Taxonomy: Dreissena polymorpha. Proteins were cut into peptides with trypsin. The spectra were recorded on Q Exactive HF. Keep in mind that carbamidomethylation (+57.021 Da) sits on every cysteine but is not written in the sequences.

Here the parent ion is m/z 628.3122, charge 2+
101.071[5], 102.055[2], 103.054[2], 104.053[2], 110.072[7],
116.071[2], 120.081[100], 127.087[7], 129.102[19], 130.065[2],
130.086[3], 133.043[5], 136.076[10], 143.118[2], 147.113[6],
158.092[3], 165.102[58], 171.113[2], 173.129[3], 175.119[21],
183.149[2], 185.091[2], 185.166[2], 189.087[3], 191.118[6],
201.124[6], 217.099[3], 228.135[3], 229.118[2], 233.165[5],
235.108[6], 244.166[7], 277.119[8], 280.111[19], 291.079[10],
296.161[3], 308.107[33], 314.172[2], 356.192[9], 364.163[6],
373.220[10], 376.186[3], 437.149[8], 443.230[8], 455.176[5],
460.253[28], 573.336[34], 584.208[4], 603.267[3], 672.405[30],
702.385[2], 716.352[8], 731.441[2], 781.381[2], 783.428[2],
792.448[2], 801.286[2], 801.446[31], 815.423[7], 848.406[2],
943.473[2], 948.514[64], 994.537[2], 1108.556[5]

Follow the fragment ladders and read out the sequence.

Precursor (2+) at m/z 628.3122: neutral mass 1254.610 Da.

y ions in order from the C-terminus, measured from water plus a proton (19.018):
y1 175.119: +156.101 = R
y3 373.220: +198.101 = a gap, perhaps P + T
y4 460.253: +87.033 = S
y5 573.336: +113.083 = L/I
y6 672.405: +99.069 = V
y7 801.446: +129.041 = E
y8 948.514: +147.068 = F
y9 1108.556: +160.042 = C(+57.02)
End of the y ladder to MH+: 147.06 = F

b series, read from the N-terminus, beginning at a proton (1.007):
b2 308.107: +307.100 = a gap, perhaps C(+57.02) + F
b3 455.176: +147.069 = F

Result: FCFEVLS<gap 198.101>R, incomplete where a mass is shown. Each L may be isoleucine.

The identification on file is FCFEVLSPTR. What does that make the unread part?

- PT: calculated 198.100, observed 198.101
Calculated mass 1254.607 Da; observed 1254.610 Da.

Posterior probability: 0.99
Fragment ions: 175.119 = y1 | 373.220 = y3 | 460.253 = y4 | 573.336 = y5 | 672.405 = y6 | 801.446 = y7 | 948.514 = y8 | 1108.556 = y9 | 308.107 = b2 | 455.176 = b3 | 158.092 = y1-NH3 | 356.192 = y3-NH3 | 443.230 = y4-NH3 | 783.428 = y7-H2O | 280.111 = a2 | 173.129 = int(LS-CO) | 185.091 = int(SP) | 201.124 = int(LS) | 229.118 = int(EV) | 277.119 = int(FE) | 376.186 = int(FEV) | 437.149 = int(CFE) | 102.055 = imm E | 120.081 = imm F | 133.043 = imm C(cam)